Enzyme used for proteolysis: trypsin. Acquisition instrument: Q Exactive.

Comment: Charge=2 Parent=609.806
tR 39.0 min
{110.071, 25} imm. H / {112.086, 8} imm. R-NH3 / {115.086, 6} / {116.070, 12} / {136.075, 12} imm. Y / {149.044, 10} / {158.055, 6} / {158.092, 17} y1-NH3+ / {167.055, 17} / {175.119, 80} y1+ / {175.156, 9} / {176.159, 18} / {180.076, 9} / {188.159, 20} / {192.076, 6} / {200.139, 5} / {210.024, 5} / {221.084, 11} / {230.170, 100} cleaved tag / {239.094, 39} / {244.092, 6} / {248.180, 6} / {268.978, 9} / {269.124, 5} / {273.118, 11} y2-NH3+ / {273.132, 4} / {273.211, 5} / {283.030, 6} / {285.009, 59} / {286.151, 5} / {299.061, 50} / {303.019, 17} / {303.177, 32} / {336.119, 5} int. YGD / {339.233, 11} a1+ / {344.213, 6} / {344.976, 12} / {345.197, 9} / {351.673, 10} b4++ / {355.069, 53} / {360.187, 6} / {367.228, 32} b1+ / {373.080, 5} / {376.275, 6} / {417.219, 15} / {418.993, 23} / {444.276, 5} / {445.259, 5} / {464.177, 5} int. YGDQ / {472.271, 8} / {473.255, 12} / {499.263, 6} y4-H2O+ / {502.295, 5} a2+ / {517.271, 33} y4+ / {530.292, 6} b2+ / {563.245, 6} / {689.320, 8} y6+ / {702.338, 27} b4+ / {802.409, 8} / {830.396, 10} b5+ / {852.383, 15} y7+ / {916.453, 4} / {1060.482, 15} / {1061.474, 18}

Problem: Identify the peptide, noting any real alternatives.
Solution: [TMT6plex]-HYGDQVDR (99%)

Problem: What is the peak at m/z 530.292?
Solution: m/z 530.292, ion b2+, the first 2 residues (HY), charge 1+.